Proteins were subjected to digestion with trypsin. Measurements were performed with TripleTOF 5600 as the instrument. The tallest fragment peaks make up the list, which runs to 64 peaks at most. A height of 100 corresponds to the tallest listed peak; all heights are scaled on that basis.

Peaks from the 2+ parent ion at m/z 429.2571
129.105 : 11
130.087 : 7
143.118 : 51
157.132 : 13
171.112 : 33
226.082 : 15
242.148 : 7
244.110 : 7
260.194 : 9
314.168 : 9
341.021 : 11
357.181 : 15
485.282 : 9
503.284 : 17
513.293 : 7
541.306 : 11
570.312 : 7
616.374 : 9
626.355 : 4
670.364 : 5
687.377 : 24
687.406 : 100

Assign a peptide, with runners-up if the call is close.
AVAIENLK
Estimated confidence: 0.98

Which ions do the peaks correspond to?
687.406 is y6, 143.118 is a2, 171.112 is b2, 503.284 is y4, 260.194 is y2, 314.168 is internal-AIE, 616.374 is y5, 242.148 is b3, 130.087 is y1-NH3, 670.364 is y6-NH3

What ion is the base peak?
It is y6 at m/z 687.406: the last 6 residues (AIENLK), charge 1+.

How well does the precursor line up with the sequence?
theoretical_mz=429.2582; error=-2.5 ppm.

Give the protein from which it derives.
ATP-dependent 6-phosphofructokinase isozyme 1 (pfkA, P0A797, Escherichia coli), residues 84 to 91.